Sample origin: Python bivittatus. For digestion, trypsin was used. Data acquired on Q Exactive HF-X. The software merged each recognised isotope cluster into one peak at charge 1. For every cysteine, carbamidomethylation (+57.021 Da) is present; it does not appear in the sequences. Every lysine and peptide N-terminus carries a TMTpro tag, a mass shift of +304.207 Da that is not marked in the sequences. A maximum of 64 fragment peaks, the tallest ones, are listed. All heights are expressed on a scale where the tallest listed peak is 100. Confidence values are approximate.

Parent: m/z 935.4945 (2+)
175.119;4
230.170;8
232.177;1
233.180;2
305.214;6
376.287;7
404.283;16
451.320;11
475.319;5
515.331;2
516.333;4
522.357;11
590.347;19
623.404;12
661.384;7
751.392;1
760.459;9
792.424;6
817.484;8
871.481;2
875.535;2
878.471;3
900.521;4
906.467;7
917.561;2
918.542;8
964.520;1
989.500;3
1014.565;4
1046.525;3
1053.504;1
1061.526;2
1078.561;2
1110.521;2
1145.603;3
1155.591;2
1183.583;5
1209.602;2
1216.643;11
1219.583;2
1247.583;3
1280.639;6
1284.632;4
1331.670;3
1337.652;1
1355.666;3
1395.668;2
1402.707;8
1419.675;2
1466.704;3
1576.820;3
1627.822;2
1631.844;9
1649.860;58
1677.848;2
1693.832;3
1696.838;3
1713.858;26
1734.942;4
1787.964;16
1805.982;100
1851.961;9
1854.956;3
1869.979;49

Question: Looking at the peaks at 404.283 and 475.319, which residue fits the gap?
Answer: The gap amounts to 71.036; the matching residue is alanine (A) at residue mass 71.037.

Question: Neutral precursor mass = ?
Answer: 1868.974 Da, which is the difference m/z − 1.00728 multiplied by 2.

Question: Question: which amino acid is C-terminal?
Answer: Lysine (K).

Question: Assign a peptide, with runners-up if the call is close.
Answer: VADAMNM[+15.9949]GHTAK
Probability correct: 99%

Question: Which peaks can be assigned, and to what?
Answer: 305.214: whole tag, 376.287: a1+, 404.283: b1+, 451.320: y1+, 475.319: b2+, 522.357: y2+, 590.347: b3+, 623.404: y3+, 661.384: b4+, 760.459: y4+, 792.424: b5+, 817.484: y5+, 878.471: a6+, 900.521: y6-CH4SO+, 906.467: b6+, 964.520: y6+, 989.500: b7-CH4SO+, 1014.565: y7-CH4SO+, 1046.525: b8-CH4SO+, 1053.504: b7+, 1061.526: y7-NH3+, 1078.561: y7+, 1110.521: b8+, 1145.603: y8-CH4SO+, 1183.583: b9-CH4SO+, 1209.602: y8+, 1216.643: y9-CH4SO+, 1219.583: a9+, 1247.583: b9+, 1280.639: y9+, 1284.632: b10-CH4SO+, 1331.670: y10-CH4SO+, 1355.666: b11-CH4SO+, 1395.668: y10+, 1402.707: y11-CH4SO+, 1419.675: b11+, 1466.704: y11+, 1869.979: precursor+